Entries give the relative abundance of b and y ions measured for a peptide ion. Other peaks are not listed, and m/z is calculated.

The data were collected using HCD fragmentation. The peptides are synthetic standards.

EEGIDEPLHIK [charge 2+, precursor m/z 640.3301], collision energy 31
  147.113 / 12 = y1+
  259.092 / 19 = b2+
  260.197 / 13 = y2+
  304.200 / 1 = y5++
  316.114 / 22 = b3+
  397.256 / 25 = y3+
  426.235 / 3 = y7++
  429.198 / 2 = b4+
  482.777 / 3 = y8++
  510.340 / 5 = y4+
  511.287 / 8 = y9++
  575.809 / 2 = y10++
  607.393 / 69 = y5+
  736.435 / 26 = y6+
  851.462 / 100 = y7+
  964.546 / 8 = y8+
  1020.463 / 3 = b9+
  1021.568 / 49 = y9+
  1133.547 / 1 = b10+
  1150.610 / 1 = y10+

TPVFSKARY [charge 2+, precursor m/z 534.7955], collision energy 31
  182.081 / 57 = y1+
  199.108 / 100 = b2+
  298.176 / 71 = b3+
  312.677 / 5 = y5++
  338.182 / 7 = y2+
  386.211 / 17 = y6++
  409.219 / 26 = y3+
  435.745 / 26 = y7++
  444.259 / 7 = b8++
  484.272 / 33 = y8++
  532.277 / 2 = b5+
  537.314 / 26 = y4+
  624.346 / 90 = y5+
  771.415 / 88 = y6+
  870.483 / 31 = y7+

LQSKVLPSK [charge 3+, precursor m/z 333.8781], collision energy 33
  147.113 / 46 = y1+
  166.102 / 5 = y3++
  234.145 / 59 = y2+
  242.150 / 14 = b2+
  329.182 / 4 = b3+
  331.198 / 100 = y3+
  444.282 / 21 = y4+
  457.277 / 3 = b4+
  543.350 / 10 = y5+
  556.345 / 15 = b5+
  671.445 / 2 = y6+
  758.477 / 2 = y7+

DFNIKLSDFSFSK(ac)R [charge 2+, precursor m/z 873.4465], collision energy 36
  175.119 / 25 = y1+
  263.103 / 63 = b2+
  345.224 / 7 = y2+
  377.146 / 73 = b3+
  432.257 / 7 = y3+
  490.230 / 7 = b4+
  579.325 / 6 = y4+
  628.835 / 16 = y10++
  666.357 / 14 = y5+
  685.377 / 1 = y11++
  731.409 / 8 = b6+
  813.425 / 69 = y6+
  815.933 / 1 = y13++
  818.441 / 1 = b7+
  928.452 / 19 = y7+
  1015.484 / 91 = y8+
  1128.568 / 100 = y9+
  1256.663 / 64 = y10+
  1369.747 / 9 = y11+

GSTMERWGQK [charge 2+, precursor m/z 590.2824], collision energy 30
  145.061 / 12 = b2+
  147.113 / 47 = y1+
  246.108 / 12 = b3+
  275.171 / 7 = y2+
  332.193 / 17 = y3+
  377.149 / 3 = b4+
  402.212 / 3 = y6++
  467.732 / 26 = y7++
  517.230 / 3 = b9++
  518.256 / 100 = y8++
  561.772 / 38 = y9++
  662.293 / 30 = b6+
  674.373 / 31 = y5+
  803.416 / 59 = y6+
  848.372 / 16 = b7+
  905.393 / 36 = b8+
  934.456 / 55 = y7+
  1033.452 / 67 = b9+
  1035.504 / 29 = y8+